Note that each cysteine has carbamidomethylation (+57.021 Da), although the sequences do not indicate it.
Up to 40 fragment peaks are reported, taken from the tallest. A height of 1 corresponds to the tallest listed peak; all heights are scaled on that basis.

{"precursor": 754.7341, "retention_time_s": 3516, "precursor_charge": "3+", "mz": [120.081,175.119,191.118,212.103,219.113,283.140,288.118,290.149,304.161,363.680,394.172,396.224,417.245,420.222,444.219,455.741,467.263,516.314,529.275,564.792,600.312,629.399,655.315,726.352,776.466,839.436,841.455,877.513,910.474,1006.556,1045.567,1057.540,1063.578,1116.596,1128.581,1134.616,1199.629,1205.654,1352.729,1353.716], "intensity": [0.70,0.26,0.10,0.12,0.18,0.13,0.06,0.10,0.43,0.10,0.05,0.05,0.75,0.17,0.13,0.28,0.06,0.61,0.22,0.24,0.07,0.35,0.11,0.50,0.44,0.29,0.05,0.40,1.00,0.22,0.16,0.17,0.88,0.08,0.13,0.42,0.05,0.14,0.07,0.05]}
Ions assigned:
175.119 → y1
304.161 → y2
417.245 → y3
516.314 → y4
629.399 → y5
776.466 → y6
877.513 → y7
1006.556 → y8
1063.578 → y9
1134.616 → y10
1205.654 → y11
1352.729 → y12
444.219 → b4
655.315 → b6
726.352 → b7
363.680 → b7^2+
839.436 → b8
420.222 → b8^2+
910.474 → b9
455.741 → b9^2+
1057.540 → b10
529.275 → b10^2+
1128.581 → b11
564.792 → b11^2+
600.312 → b12^2+
1045.567 → y9-18
1116.596 → y10-18
191.118 → internal AF-28
212.103 → internal PN
219.113 → internal AF
283.140 → internal PNA
288.118 → internal SAE
290.149 → internal AFA
396.224 → internal PNAL
467.263 → internal PNALA
120.081 → imm. F
Best hit: RSAEPNALAFAAGETFLVLER (0.99)
Modifications: none | Chemical formula: C101H160N28O31 | Precursor error: +0.0 ppm | From protein: NCK-interacting protein with SH3 domain (NCKIPSD, Q9NZQ3) | Protein positions: 9-29 | Order not shown by the fragments: R1-E4, P5-N6

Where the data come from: Sample: Homo sapiens. Fragment ions were generated by HCD.